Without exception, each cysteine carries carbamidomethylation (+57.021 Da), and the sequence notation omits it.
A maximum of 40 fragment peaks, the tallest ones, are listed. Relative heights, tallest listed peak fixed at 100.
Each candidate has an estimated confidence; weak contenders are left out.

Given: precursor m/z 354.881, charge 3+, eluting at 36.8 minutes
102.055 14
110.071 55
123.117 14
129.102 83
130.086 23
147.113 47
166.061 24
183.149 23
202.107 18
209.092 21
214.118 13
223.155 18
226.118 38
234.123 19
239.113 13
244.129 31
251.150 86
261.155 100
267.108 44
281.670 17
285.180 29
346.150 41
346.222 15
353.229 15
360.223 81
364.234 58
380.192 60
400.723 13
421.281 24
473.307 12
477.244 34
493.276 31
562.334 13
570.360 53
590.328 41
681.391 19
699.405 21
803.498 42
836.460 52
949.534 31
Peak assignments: {"y2": 261.155, "internal-LH": 251.150, "y1-H2O": 129.102, "y3": 360.223, "internal-LHE": 380.192, "b3": 364.234, "immonium H": 110.071, "y5": 570.360, "y7": 836.460, "y1": 147.113, "internal-HE": 267.108, "b5": 590.328, "internal-LHEP": 477.244, "y2-NH3": 244.129, "b4": 493.276, "y1-NH3": 130.086, "y6": 699.405, "y6-H2O": 681.391, "internal-LH-CO": 223.155, "b3-H2O": 346.222, "immonium E": 102.055, "internal-HE-CO": 239.113, "internal-VN": 214.118, "a5": 562.334, "y4": 473.307}
Possible peptides:
* LLHEPIVNK - 0.99
Elemental formula: C49H83N13O13; Monoisotopic mass: 1061.6233 Da; Share of listed intensity explained: 73%; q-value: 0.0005

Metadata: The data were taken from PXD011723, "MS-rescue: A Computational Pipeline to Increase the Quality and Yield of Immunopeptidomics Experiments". The sample derives from Homo sapiens. Sample details: strain: Jurkat; material: cells; health: T-cell acute lymphoblastic leukemia; treatment: lysis with Triton X-100; dose: 0.113% (w/v); detergent concentration: high relative to critical micelle concentration; extract: HLA class I immunoprecipitation (W6/32); fraction: pooled odd fractions. A protease was not used on the sample before the peptides were measured. Acquisition was done on Orbitrap Fusion Lumos.